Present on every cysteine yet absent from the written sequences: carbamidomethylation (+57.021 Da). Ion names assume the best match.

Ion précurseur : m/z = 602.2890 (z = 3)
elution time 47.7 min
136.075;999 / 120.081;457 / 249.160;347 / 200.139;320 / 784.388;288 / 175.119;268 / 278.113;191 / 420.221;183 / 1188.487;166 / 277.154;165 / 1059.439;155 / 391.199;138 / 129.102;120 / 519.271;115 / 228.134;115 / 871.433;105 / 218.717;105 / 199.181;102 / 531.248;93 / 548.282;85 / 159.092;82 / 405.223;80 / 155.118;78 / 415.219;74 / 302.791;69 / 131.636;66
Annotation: 136.075: immonium Y, 175.119: y1, 200.139: internal-NL-CO, 228.134: internal-NL, 249.160: a2, 277.154: b2, 278.113: internal-YN, 391.199: b3, 405.223: y3, 519.271: y4, 784.388: y7, 1059.439: y9, 1188.487: y10
Candidates, best first:
1) IYNLIECDGAHNVMR | 99%
Modified residues: only the fixed ones
Calculated monoisotopic mass: 1803.8396 Da

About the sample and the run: The study covers Lodderomyces parapsilosis and Planoprotostelium fungivorum. Peptides were produced with trypsin as the protease. The instrument in this experiment was Q Exactive HF.